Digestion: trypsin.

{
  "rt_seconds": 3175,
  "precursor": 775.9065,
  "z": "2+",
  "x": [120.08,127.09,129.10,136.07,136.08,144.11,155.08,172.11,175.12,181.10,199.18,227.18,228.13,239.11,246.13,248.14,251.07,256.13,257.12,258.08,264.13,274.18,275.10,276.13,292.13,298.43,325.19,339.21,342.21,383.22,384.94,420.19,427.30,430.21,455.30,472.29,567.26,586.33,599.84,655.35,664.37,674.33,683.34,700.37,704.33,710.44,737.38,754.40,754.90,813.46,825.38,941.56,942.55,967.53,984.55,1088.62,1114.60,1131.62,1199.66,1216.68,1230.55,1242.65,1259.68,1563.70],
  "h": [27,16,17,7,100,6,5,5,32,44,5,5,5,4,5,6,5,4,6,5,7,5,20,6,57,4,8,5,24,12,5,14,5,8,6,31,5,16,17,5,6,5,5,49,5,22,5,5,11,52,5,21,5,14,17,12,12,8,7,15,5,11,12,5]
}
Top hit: YQQFK[Carbamyl]INNPTVR
Conf.: high
Modified residues: carbamylation on K5 | Monoisotopic mass: 1549.8001 Da | Intensity explained: 58% | Backbone bonds with an ion: 8 of 11 | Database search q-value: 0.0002 | Protein's organism: Echinicola pacifica | Precursor neutral mass: 1549.798 Da | Stretches of unproven order: Y1-Q2, P9-V11
Identified fragments: 120.08 = F immonium; 136.08 = Y immonium; 175.12 = y1; 228.13 = int. IN; 248.14 = int. QF-CO; 257.12 = int. QQ; 264.13 = a2; 275.10 = b2-NH3; 276.13 = int. QF; 292.13 = b2; 420.19 = b3; 472.29 = y4; 567.26 = b4; 586.33 = y5; 683.34 = y6-NH3; 700.37 = y6; 813.46 = y7; 967.53 = y8-NH3; 984.55 = y8; 1114.60 = y9-NH3; 1131.62 = y9; 1242.65 = y10-NH3; 1259.68 = y10